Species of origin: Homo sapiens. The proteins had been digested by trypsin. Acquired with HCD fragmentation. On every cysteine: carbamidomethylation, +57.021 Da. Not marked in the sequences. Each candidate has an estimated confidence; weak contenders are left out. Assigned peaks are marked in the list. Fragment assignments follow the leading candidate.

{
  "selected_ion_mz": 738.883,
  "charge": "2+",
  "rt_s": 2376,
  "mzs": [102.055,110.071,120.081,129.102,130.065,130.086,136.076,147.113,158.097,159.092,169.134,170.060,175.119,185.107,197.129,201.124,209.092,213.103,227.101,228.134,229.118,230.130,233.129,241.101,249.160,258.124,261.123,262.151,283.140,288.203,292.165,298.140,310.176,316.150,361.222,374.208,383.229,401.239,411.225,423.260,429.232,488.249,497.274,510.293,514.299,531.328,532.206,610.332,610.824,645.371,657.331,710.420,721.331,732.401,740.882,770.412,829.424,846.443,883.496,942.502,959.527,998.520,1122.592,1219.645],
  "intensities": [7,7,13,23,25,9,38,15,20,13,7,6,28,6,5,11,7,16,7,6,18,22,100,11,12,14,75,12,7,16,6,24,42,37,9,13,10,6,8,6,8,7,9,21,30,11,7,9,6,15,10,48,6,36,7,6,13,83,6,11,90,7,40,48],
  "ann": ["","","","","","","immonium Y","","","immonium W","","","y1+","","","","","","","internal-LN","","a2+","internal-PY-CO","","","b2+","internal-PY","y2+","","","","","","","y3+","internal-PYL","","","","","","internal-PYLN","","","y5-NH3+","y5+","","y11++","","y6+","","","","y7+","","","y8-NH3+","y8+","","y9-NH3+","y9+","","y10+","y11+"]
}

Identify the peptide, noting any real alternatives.
WAPYLNSNGLVSR [0.99]